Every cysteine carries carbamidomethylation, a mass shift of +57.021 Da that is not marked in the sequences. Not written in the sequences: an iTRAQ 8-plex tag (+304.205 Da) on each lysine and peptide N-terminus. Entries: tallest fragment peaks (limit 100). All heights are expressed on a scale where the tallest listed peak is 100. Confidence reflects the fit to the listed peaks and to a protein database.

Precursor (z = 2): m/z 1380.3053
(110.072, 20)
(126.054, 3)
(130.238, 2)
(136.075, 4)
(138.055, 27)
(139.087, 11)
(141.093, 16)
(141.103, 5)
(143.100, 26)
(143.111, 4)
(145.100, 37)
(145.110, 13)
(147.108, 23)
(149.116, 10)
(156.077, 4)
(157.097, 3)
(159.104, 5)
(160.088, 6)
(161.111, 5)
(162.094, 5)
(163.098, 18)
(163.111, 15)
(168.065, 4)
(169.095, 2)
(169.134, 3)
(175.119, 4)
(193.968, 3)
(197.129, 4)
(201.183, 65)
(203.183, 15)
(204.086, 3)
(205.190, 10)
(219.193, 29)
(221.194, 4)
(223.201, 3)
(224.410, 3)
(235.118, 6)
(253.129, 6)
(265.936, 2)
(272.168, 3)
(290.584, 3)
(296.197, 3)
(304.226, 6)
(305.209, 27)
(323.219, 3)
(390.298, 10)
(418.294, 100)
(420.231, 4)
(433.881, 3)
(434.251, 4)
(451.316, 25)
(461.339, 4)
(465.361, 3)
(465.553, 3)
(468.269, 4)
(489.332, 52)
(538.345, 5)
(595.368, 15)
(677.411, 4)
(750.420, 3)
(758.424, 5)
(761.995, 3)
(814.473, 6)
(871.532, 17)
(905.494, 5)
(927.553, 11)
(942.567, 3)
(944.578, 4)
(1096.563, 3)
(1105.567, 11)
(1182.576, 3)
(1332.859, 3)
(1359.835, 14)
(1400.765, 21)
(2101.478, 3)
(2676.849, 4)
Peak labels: 136.075 imm. Y, 296.197 int. PVV, 305.209 whole tag, 390.298 a1+, 418.294 b1+, 451.316 y1+, 461.339 a2+, 489.332 b2+, 538.345 y2+, 595.368 y3+, 758.424 y4+, 814.473 b5+, 905.494 y5+, 927.553 b6+, 1105.567 y7+, 1359.835 b7+, 1400.765 y10+
Proposed sequence: LAPNNLKPVVAEFYGSK, 99%
Chemical formula: C107[13C]21H207N30[15N]3O33 | Theoretical neutral mass: 2758.6150 Da | Precursor mass error: -6.9 ppm | Matched intensity: 38% | Backbone bonds with an ion: 11 of 16 | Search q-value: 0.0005 | Precursor neutral mass: 2758.596 Da | Cleavage: one end was not made by the enzyme | Residues the ladder does not order: P3-N5, P8-V10, A11-E12

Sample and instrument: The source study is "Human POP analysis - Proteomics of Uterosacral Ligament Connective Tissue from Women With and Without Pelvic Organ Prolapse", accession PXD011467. The sample derives from Homo sapiens. Digestion enzyme: trypsin. The experiment used Q Exactive as its mass spectrometer.